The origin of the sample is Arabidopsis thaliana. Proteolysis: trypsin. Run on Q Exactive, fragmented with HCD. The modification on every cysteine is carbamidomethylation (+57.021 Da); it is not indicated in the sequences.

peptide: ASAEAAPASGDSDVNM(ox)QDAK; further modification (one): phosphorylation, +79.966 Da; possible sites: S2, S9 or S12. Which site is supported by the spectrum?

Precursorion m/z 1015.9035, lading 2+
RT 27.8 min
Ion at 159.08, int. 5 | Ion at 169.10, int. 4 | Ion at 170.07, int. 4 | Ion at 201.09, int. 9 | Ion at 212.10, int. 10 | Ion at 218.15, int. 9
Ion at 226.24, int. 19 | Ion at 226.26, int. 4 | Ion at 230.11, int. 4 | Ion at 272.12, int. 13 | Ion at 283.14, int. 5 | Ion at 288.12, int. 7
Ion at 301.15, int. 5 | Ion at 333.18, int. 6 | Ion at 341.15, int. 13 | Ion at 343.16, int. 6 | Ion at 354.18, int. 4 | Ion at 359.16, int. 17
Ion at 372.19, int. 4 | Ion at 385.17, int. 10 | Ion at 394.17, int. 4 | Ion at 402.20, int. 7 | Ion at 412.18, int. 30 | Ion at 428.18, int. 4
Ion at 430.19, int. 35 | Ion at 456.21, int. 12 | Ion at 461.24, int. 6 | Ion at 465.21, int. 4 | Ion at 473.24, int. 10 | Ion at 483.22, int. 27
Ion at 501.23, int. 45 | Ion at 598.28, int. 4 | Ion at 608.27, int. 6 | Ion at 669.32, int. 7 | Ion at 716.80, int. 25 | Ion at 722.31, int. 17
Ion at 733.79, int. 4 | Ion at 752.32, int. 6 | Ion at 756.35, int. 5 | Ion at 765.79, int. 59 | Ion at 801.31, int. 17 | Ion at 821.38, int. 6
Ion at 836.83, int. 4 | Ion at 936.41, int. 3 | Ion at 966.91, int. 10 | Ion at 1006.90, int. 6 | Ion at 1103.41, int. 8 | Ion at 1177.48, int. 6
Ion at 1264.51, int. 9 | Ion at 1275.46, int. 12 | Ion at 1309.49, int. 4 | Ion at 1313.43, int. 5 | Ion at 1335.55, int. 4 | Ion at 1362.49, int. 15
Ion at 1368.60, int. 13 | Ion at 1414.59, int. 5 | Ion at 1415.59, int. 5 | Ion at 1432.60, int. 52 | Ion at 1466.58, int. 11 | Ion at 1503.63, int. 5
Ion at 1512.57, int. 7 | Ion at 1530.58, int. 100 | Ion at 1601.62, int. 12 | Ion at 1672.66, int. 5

Looking at b9 at 756.35, y9 at 1103.41 and y11 at 1275.46, the match is with S12, not with S9. Looking at b6 at 501.23, y14^2+ at 765.79 and y14 at 1530.58, the match is with S12, not with S2. The modification lies on S12, hence ASAEAAPASGDS(ph)DVNM(ox)QDAK.

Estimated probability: 99%
Matched peaks: y2 = 218.15, y3 = 333.18, y4 = 461.24, y5 = 608.27, y6 = 722.31, y7 = 821.38, y8 = 936.41, y9 = 1103.41, y11 = 1275.46, y12 = 1362.49, y14 = 1530.58, y14^2+ = 765.79, y15 = 1601.62, y15^2+ = 801.31, y16 = 1672.66, y16^2+ = 836.83, b2 = 159.08, b3 = 230.11, b4 = 359.16, b5 = 430.19, b6 = 501.23, b7 = 598.28, b8 = 669.32, b9 = 756.35, b14 = 1309.49, y11-H3PO4 = 1177.48, y12-H3PO4 = 1264.51, y13-H3PO4 = 1335.55, y14-H3PO4 = 1432.60, y14-CH4SO = 1466.58, y14-H2O = 1512.57, y14-H3PO4^2+ = 716.80, y14-CH4SO^2+ = 733.79, y15-H3PO4 = 1503.63, y15-H3PO4^2+ = 752.32, b3-H2O = 212.10, b4-H2O = 341.15, b5-H2O = 412.18, b6-H2O = 483.22, a5 = 402.20, a6 = 473.24, precursor-H3PO4^2+ = 966.91, precursor-H2O^2+ = 1006.90, int. AP = 169.10, int. AE = 201.09, int. AEA = 272.12, int. SAE = 288.12, int. AEAA = 343.16, int. PASGD = 428.18